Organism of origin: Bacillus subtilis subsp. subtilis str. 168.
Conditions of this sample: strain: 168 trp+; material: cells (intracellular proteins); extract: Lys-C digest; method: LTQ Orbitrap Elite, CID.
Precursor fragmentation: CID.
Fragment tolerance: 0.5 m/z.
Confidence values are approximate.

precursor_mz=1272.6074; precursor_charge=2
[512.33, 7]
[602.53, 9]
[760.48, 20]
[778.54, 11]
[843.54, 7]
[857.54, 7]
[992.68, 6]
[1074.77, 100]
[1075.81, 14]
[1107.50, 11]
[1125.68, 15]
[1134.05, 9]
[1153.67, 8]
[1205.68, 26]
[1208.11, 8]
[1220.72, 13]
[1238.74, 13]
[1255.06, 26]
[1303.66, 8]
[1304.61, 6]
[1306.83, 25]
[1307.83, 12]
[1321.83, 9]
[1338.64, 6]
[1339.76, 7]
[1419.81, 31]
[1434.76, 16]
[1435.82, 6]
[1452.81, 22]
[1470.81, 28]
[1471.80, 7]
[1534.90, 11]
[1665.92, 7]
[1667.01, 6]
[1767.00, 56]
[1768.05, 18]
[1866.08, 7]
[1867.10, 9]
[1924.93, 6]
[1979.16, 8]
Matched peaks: 602.53 -> y6, 1074.77 -> y10, 1205.68 -> y11, 1306.83 -> y12, 1419.81 -> y13, 1534.90 -> y14, 1665.92 -> y15, 1767.00 -> y16, 1866.08 -> y17, 1979.16 -> y18, 1208.11 -> y22++, 778.54 -> b7, 1125.68 -> b10, 1238.74 -> b11, 1339.76 -> b12, 1470.81 -> b13, 760.48 -> b7-H2O, 992.68 -> b9-H2O, 1220.72 -> b11-H2O, 1321.83 -> b12-H2O, 1452.81 -> b13-H2O, 1924.93 -> b17-H2O, 1107.50 -> b10-H2O or b20++, 1075.81 -> y10 iso1, 1307.83 -> y12 iso1, 1471.80 -> b13 iso1, 1667.01 -> y15 iso1, 1768.05 -> y16 iso1, 1867.10 -> y17 iso1
Possible identities:
#1 EHSPDLVTMDITMPEMDGITALK (99%)
Mods: none
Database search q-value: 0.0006
Measured neutral mass: 2543.200 Da